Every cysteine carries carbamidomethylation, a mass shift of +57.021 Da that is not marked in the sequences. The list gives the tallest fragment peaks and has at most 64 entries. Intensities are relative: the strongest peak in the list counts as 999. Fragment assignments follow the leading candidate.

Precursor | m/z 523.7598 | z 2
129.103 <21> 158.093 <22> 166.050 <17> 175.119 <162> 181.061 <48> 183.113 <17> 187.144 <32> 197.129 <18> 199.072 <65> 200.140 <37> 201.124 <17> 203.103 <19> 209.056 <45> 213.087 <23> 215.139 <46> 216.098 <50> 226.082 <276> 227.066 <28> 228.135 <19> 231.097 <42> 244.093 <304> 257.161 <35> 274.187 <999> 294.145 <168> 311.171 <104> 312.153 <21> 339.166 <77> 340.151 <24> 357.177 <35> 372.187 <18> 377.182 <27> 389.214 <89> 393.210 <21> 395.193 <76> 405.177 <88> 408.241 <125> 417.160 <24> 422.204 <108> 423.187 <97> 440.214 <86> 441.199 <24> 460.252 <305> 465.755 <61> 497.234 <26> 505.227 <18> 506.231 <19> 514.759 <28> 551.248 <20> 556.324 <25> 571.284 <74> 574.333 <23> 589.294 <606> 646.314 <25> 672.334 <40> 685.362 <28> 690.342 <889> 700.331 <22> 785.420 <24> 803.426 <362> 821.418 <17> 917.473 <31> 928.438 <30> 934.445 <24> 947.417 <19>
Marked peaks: 175.119 (y1); 274.187 (y2); 389.214 (y3); 460.252 (y4); 589.294 (y5); 690.342 (y6); 803.426 (y7); 917.473 (y8); 244.093 (b2); 357.177 (b3); 158.093 (y1-17); 257.161 (y2-17); 372.187 (y3-17); 571.284 (y5-18); 672.334 (y6-18); 785.420 (y7-18); 393.210 (y7-18^2); 226.082 (b2-18); 227.066 (b2-17); 339.166 (b3-18); 340.151 (b3-17); 440.214 (b4-18); 441.199 (b4-17); 216.098 (a2); 514.759 (precursor-18^2); 187.144 (int LT-28); 197.129 (int LT-18); 200.140 (int NL-28); 203.103 (int TE-28); 213.087 (int TE-18); 215.139 (int LT); 228.135 (int NL); 231.097 (int TE); 417.160 (int TEAD)
Matches:
- ENLTEADVR - 0.99
PTMs: none; Chemical formula: C42H71N13O18; Explained intensity: 78%; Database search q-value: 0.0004; Measured neutral mass: 1045.505 Da

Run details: The sample was sourced from Moorella thermoacetica ATCC 39073. Conditions of this sample: strain: ATCC 39073. The proteins were cleaved with trypsin. These are HCD spectra acquired on Orbitrap Fusion Lumos.